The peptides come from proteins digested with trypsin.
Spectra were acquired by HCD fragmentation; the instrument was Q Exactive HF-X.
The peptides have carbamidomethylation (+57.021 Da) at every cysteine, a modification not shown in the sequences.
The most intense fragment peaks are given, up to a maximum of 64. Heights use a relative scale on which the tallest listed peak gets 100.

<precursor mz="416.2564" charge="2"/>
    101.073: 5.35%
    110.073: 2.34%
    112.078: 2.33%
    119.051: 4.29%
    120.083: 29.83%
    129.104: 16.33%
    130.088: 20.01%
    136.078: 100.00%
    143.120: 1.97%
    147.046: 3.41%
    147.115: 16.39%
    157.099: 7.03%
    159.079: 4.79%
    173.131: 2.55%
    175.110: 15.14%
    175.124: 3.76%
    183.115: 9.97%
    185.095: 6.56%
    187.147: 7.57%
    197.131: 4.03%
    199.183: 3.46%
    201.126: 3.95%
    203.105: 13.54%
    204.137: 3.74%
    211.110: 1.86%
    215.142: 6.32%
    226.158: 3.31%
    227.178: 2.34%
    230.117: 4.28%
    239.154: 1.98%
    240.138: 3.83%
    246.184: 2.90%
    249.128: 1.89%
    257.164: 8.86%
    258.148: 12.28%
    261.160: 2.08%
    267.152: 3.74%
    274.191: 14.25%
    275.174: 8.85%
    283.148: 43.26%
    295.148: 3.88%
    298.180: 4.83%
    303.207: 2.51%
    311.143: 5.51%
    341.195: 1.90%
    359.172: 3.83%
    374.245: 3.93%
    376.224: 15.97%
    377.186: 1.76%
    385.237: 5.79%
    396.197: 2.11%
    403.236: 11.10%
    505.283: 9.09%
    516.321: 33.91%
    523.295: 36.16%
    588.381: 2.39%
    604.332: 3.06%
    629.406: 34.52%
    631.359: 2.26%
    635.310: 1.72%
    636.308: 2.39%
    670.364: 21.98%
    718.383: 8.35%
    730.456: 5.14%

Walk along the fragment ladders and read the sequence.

Given a precursor m/z of 416.2564 and a charge of 2+, the neutral mass equals 830.498 Da.

From the C-terminus, the y series, with water plus one proton (19.018) as its origin:
y1 175.124: +156.106 = R
y2 274.191: +99.067 = V
y3 403.236: +129.045 = E
y4 516.321: +113.085 = L/I
y5 629.406: +113.085 = L/I
y6 730.456: +101.050 = T
Difference between MH+ and the last y ion: 101.05 = T

Assigned peptide TTILEVR, theoretical mass 830.486 Da. The ladders do not distinguish L from I.

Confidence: 0.98
Fragment matches:
m/z 175.110: a(2)
m/z 175.124: y(1)
m/z 185.095: b(2)-H2O
m/z 203.105: b(2)
m/z 257.164: y(2)-NH3
m/z 274.191: y(2)
m/z 298.180: b(3)-H2O
m/z 403.236: y(3)
m/z 516.321: y(4)
m/z 629.406: y(5)
m/z 730.456: y(6)